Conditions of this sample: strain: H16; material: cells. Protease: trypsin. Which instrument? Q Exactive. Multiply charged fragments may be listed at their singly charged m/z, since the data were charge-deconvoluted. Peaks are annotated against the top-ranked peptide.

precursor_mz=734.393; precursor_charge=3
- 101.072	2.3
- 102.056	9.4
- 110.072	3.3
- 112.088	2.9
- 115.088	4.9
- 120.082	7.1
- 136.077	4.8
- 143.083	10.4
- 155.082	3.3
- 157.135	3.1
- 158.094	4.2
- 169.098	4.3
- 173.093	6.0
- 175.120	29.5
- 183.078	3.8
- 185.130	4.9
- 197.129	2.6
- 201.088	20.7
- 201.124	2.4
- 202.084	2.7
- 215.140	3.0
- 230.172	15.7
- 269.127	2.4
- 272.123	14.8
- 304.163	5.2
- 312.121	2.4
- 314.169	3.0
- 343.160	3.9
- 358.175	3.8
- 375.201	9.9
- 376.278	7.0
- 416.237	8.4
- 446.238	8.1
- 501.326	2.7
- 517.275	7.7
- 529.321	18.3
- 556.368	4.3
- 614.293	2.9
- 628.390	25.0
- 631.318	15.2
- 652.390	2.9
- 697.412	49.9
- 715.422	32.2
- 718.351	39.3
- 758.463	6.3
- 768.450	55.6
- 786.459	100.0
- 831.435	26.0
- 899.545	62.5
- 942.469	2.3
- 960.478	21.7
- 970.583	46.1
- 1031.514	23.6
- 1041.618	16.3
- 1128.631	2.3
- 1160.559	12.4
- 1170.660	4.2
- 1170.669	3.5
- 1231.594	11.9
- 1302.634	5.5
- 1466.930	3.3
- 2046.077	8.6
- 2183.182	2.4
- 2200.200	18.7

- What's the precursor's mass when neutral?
  From (m/z − 1.00728) × 3 we get 2200.157 Da.

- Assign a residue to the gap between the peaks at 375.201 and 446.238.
  With a residue mass of 71.037, alanine (A) matches the gap of 71.037.

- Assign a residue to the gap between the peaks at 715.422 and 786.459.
  A residue mass of 71.037, that of alanine (A), matches the observed gap of 71.037.

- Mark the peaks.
  102.056 immonium E, 112.088 immonium R-NH3, 115.088 int. AA-CO, 143.083 int. AA, 157.135 int. AI-CO, 158.094 y1-NH3, 173.093 int. AE-CO, 175.120 y1, 183.078 int. AE-H2O, 185.130 int. AI, 201.088 int. AE, 201.124 int. LS, 202.084 int. SN, 230.172 cleaved tag, 272.123 int. AAE, 304.163 y2, 343.160 int. AAEA, 358.175 y3-NH3, 375.201 y3, 416.237 b2, 446.238 y4, 501.326 a3, 517.275 y5, 529.321 b3, 614.293 y6-NH3, 628.390 b4, 631.318 y6, 697.412 b5-H2O, 715.422 b5, 718.351 y7, 758.463 a6, 768.450 b6-H2O, 786.459 b6, 831.435 y8, 899.545 b7, 942.469 y9-H2O, 960.478 y9, 970.583 b8, 1031.514 y10, 1041.618 b9, 1160.559 y11, 1170.660 b10, 1231.594 y12, 1302.634 y13

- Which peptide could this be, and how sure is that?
  [TMT6plex]-GELVSAIAAEAELSNAAAER [very strong, 99%]